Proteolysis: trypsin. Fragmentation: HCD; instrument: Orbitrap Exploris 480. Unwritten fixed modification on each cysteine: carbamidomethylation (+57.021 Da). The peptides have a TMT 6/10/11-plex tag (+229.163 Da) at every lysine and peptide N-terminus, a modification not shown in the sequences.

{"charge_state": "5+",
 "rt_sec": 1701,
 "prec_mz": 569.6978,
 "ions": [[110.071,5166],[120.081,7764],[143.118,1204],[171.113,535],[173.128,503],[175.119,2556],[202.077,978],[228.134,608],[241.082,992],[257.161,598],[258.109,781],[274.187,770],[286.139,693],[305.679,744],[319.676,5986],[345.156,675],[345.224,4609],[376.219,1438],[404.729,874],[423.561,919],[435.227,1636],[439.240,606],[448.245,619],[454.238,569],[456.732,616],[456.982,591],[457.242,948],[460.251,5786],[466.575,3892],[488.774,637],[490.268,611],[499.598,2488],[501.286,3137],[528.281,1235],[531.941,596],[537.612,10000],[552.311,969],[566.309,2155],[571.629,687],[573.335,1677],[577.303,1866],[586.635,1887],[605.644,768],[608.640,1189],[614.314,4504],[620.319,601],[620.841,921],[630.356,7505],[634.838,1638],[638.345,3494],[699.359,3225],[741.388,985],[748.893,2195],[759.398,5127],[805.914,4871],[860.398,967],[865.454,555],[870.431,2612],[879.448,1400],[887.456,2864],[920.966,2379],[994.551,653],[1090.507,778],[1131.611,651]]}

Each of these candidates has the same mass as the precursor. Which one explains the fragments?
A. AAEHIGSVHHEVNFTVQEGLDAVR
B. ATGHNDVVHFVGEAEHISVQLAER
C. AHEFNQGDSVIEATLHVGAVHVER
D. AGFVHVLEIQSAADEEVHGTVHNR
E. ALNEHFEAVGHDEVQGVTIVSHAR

A, AAEHIGSVHHEVNFTVQEGLDAVR.

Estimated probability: 99%
Peak labels:
* 175.119 = y1
* 274.187 = y2
* 345.224 = y3
* 460.251 = y4
* 573.335 = y5
* 630.356 = y6
* 759.398 = y7
* 887.456 = y8
* 501.286 = b3
* 638.345 = b4
* 319.676 = b4++
* 376.219 = b5++
* 404.729 = b6++
* 448.245 = b7++
* 994.551 = b8
* 1131.611 = b9
* 566.309 = b9++
* 634.838 = b10++
* 423.561 = b10+++
* 699.359 = b11++
* 466.575 = b11+++
* 748.893 = b12++
* 499.598 = b12+++
* 805.914 = b13++
* 537.612 = b13+++
* 879.448 = b14++
* 586.635 = b14+++
* 620.319 = b15+++
* 257.161 = y2-NH3
* 741.388 = y7-H2O
* 870.431 = y8-NH3
* 435.227 = y8-H2O++
* 439.240 = b7-H2O++
* 488.774 = b8-H2O++
* 920.966 = b15-H2O++
* 143.118 = int(IG-CO)
* 171.113 = int(IG)
* 228.134 = int(VQ)
* 258.109 = int(QE)
* 286.139 = int(GLD)
* 110.071 = immonium H
* 120.081 = immonium F